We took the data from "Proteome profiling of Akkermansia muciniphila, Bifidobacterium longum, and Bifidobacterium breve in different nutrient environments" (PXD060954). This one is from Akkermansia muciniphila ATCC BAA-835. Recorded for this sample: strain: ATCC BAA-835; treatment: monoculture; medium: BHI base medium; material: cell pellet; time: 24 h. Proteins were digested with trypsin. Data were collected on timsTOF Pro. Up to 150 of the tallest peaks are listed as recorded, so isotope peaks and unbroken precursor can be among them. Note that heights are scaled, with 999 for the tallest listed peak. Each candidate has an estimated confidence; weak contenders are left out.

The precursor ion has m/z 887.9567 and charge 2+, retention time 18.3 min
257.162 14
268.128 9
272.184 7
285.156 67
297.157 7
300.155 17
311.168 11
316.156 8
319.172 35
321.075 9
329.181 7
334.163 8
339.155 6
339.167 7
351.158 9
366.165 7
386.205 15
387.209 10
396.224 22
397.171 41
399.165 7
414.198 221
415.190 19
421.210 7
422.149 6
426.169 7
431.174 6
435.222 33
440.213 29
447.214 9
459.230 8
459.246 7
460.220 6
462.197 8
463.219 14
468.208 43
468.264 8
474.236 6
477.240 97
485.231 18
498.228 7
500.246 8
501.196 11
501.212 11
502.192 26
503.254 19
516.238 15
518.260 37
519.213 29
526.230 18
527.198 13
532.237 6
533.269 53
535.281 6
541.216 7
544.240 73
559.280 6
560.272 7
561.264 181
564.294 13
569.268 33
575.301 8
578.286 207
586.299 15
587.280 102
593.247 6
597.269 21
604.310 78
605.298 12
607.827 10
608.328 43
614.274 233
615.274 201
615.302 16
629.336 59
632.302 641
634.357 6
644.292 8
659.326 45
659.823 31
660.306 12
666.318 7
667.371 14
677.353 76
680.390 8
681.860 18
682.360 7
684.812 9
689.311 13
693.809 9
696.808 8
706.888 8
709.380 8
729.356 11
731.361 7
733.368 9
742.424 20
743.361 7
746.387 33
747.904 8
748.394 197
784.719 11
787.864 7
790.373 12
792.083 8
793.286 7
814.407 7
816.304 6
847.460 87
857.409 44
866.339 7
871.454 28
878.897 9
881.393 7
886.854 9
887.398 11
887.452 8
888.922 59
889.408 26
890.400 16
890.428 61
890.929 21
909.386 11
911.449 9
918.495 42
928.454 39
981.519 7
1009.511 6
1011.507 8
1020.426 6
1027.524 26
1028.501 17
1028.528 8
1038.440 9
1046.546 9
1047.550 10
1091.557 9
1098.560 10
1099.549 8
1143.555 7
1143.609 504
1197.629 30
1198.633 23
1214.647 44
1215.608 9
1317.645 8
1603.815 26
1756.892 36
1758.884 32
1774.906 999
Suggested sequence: NGLEFAPQAVAVTGTGSR, probability 0.99
Modified residues: none | Chemical formula: C76H123N23O26 | Calculated monoisotopic mass: 1773.9010 Da | Error: -1.2 ppm | Explained intensity: 66% | Bond coverage: 13 of 17 | Source protein: Glucose-6-phosphate isomerase (pgi, B2UNS2) | Position in protein: 191-208 | Neutral mass: 1773.899 Da
Labelled peaks: {"257.16": "a3", "268.13": "b3-17", "285.16": "b3", "297.16": "internal APQ", "300.16": "internal GLE", "319.17": "y3", "329.18": "internal AVTG", "386.21": "a4", "396.22": "internal PQAV", "397.17": "b4-17", "414.20": "b4", "459.23": "y5-18", "460.22": "y5-17", "477.24": "y5", "533.27": "a5", "544.24": "b5-17", "560.27": "y6-18", "561.26": "b5", "578.29": "y6", "604.31": "a6", "607.83": "y13(2+)", "632.30": "b6", "677.35": "y7", "729.36": "b7", "731.36": "y8-17", "748.39": "y8", "847.46": "y9", "857.41": "b8", "918.50": "y10", "928.45": "b9", "1009.51": "b10-18", "1027.52": "b10", "1028.53": "b10 13C", "1046.55": "y11", "1047.55": "y11 13C", "1098.56": "b11", "1143.61": "y12", "1197.63": "b12", "1198.63": "b12 13C", "1214.65": "y13", "1603.82": "y16", "1774.91": "prec"}